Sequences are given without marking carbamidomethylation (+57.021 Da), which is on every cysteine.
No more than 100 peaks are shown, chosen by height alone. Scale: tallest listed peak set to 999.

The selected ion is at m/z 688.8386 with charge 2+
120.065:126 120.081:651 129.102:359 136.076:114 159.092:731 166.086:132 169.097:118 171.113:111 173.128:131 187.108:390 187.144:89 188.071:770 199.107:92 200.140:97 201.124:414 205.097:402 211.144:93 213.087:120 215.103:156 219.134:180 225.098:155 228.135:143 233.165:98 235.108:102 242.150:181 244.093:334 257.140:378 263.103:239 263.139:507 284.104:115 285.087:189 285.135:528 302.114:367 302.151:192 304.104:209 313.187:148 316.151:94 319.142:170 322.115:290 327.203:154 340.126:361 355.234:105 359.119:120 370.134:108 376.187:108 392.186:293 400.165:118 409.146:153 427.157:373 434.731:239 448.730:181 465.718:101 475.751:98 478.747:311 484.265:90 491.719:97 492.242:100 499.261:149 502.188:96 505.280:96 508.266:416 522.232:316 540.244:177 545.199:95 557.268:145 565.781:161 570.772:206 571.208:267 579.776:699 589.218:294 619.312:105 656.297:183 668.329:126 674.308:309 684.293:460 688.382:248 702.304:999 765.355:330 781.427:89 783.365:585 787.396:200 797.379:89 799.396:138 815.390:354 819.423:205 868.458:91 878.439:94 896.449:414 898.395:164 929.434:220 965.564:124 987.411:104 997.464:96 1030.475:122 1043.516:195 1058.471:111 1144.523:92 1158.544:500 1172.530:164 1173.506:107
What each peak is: 120.065 [y1 +T], 219.134 [y2 +V], 340.126 [b3 +DSH], 427.157 [b4 +S], 540.244 [b5 +L], 783.365 [b7 +KD], 392.186 [b7(2+)], 896.449 [b8 +I], 448.730 [b8(2+)], 1043.516 [b9 +F], 1158.544 [b10 +D], 579.776 [b10(2+)], 201.124 [y2-18], 316.151 [y3-18], 819.423 [y7-18], 322.115 [b3-18], 409.146 [b4-18], 522.232 [b5-18], 765.355 [b7-18], 878.439 [b8-18], 570.772 [b10-18(2+)], 868.458 [a8], 376.187 [internal DIF], 120.081 [imm(F)]
Putative peptide: DSHSLKDIFDVT
Certainty: secure
Bond coverage: 8 of 11; Specificity: one end was not made by the enzyme; Order not shown by the fragments: D1-H3, K6-D7

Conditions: Derived from Caenorhabditis elegans. Recorded for this sample: strain: syp-4::ha(ie29); gfp::cosa-1(meIs8); genotype: HA-tagged SYP-4, GFP-tagged COSA-1; material: meiotic nuclei from germline; time: young adult (48 hours after L1); medium: peptone-enriched nematode growth medium with E. coli OP50; treatment: bait: anti-HA antibody (SYP-4::HA); extract: anti-HA immunoprecipitation, in-gel digestion. Protein cleavage by chymotrypsin.